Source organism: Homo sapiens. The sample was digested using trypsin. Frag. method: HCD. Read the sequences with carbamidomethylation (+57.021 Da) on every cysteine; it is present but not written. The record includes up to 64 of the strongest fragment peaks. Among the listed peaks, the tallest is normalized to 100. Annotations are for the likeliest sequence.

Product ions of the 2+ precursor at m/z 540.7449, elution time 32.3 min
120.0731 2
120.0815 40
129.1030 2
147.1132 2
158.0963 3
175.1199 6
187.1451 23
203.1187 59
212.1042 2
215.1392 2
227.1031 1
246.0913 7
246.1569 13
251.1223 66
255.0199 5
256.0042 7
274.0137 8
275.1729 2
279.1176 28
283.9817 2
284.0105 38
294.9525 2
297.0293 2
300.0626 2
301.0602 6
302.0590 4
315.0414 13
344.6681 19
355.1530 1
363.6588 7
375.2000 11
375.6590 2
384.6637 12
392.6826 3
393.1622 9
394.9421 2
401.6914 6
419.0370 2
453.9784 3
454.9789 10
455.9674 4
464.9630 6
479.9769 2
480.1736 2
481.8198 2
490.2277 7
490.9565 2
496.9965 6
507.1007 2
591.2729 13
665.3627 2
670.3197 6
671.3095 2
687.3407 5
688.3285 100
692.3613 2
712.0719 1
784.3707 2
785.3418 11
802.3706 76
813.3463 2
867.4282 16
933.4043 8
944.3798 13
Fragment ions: y1 175.1199 | y2 246.1569 | y3 375.2000 | y4 490.2277 | y5 591.2729 | y6 688.3285 | y6²⁺ 344.6681 | y7 802.3706 | y7²⁺ 401.6914 | y8 933.4043 | b2 279.1176 | b3 393.1622 | y6-H2O 670.3197 | y7-NH3 785.3418 | y7-H2O²⁺ 392.6826 | a2 251.1223 | internal NP 212.1042 | internal MN 246.0913 | F immonium 120.0815
Leading candidate: FMNPTDQ[Deamidated]AR
Estimated confidence: 99%
Modified residues: deamidation on Q7
Formula: C45H69N13O16S
Calculated monoisotopic mass: 1079.4706 Da
Precursor error: +4.3 ppm